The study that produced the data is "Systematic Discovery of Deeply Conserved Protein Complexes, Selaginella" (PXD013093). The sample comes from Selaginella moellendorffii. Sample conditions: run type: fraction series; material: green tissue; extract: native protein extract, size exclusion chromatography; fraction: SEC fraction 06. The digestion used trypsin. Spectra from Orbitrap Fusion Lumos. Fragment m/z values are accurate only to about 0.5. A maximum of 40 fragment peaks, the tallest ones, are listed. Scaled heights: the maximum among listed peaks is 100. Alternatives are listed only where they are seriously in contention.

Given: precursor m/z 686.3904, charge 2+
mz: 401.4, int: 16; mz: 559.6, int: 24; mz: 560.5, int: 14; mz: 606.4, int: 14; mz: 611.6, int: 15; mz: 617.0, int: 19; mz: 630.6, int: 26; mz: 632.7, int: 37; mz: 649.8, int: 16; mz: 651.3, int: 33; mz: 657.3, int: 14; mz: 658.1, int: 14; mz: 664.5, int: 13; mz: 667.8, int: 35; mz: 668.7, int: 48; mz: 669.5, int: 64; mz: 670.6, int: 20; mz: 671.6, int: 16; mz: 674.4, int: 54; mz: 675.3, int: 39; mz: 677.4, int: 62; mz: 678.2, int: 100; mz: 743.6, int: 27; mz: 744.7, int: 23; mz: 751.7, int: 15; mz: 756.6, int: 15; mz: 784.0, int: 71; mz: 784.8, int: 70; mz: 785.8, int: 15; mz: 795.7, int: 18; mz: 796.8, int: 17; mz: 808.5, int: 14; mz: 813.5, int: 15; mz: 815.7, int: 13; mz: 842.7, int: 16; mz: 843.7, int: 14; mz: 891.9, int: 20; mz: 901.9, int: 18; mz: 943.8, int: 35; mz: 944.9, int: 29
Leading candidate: ANGWTVLASAILR
Chance of being right: 99%
Mods: none | Monoisotopic mass: 1370.7670 Da | Bond coverage: 6 of 12 | Residues the ladder does not order: N2-W4, S9-R13
Matched peaks:
| m/z | ion |
|---|---|
| 559.6 | y(5) |
| 630.6 | y(6) |
| 743.6 | y(7) |
| 842.7 | y(8) |
| 943.8 | y(9) |
| 651.3 | y(12)(2+) |
| 813.5 | b(8) |
| 611.6 | b(6)-H2O |
| 795.7 | b(8)-H2O |
| 401.4 | y(3) or a(4) |
| 677.4 | parent-H2O(2+) |